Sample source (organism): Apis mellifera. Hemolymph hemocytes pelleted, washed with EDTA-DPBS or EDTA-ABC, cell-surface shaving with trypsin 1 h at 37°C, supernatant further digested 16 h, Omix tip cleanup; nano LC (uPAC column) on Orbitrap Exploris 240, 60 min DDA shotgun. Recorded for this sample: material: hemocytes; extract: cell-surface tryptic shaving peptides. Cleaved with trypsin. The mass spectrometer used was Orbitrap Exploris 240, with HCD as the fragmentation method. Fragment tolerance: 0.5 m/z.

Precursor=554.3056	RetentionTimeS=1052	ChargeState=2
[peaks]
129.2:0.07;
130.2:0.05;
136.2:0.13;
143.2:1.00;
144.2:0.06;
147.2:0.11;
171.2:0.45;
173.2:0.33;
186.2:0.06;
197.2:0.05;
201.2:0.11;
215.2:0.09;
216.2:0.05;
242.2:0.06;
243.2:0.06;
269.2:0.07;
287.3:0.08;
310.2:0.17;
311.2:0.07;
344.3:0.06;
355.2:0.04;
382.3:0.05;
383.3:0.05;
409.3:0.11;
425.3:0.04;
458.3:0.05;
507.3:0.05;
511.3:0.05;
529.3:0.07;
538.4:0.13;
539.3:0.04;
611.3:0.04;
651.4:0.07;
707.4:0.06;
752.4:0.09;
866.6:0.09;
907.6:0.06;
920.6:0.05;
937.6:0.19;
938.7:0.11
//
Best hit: AVANTIEVYK
Estimated confidence: 0.99
Other contenders: none found
Modifications: none | Monoisotopic mass: 1106.5972 Da | Intensity explained: 63% | Protein match: mRNA guanylyltransferase (LOC414001, A0A7M7R773) | Location: 636-645
Annotated peaks: y(1) (147.2), y(2) (310.2), y(3) (409.3), y(4) (538.4), y(5) (651.4), y(6) (752.4), y(7) (866.6), y(8) (937.6), b(2) (171.2), b(3) (242.2), y(1)-H2O (129.2), y(8)-NH3 (920.6), a(2) (143.2), imm Y (136.2), y(4) M+1 (539.3), y(8) M+1 (938.7)